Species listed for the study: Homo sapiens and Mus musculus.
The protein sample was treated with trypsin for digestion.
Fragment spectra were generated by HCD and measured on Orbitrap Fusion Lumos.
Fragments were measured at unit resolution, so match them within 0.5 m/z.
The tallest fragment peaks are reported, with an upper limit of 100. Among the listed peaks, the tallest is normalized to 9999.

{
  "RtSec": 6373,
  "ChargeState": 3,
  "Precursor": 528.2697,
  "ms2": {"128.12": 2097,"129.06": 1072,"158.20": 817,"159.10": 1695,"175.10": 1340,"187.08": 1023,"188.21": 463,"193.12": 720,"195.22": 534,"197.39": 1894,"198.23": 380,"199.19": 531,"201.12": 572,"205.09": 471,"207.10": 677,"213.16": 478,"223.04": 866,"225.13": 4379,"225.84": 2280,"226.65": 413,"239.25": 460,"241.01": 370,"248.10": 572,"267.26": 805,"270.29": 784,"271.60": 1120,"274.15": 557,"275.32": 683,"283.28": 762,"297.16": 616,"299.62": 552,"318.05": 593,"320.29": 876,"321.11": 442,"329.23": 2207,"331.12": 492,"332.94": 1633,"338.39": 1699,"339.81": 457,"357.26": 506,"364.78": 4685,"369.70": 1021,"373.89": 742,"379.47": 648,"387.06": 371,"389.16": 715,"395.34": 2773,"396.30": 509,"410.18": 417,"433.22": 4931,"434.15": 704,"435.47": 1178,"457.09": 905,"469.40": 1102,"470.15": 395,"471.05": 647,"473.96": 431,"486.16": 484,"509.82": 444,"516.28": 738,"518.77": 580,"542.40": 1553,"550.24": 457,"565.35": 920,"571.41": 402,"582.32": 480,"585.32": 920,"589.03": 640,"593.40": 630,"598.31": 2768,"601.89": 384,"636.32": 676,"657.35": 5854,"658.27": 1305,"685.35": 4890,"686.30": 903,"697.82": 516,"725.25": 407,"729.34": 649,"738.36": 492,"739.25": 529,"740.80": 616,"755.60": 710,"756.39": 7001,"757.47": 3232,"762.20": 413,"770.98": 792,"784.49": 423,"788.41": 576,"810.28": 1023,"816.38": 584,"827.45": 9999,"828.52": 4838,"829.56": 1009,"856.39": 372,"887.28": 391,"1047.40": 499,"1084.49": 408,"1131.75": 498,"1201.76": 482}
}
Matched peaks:
  175.10 y1 +R
  469.40 y3 +FF
  598.31 y4 +E
  685.35 y5 +S
  729.34 y13 2+
  225.13 b2 +[Delta:H(2)C(2)]-VV
  338.39 b3 +I
  395.34 b4 +G
  542.40 b5 +M[Oxidation]
  657.35 b6 +D
  329.23 b6 2+
  158.20 y1-NH3
  320.29 b3-H2O
  756.39 y6 or b7
  827.45 y7 or b8
  396.30 b4 iso1
  658.27 b6 iso1
  686.30 y5 iso1
Plausible peptides:
* [Delta:H(2)C(2)]-VVIGM[Oxidation]DVAASEFFR, 0.90
Modified residues: an acetaldehyde adduct on the N-terminus and oxidation on M5 | Theoretical neutral mass: 1581.7861 Da | Matched intensity: 41% | Protein match: Alpha-enolase (ENO1, P06733) | Protein's organism: Homo sapiens | Observed mass: 1581.787 Da | Order not fixed by the main ion series: V7-A9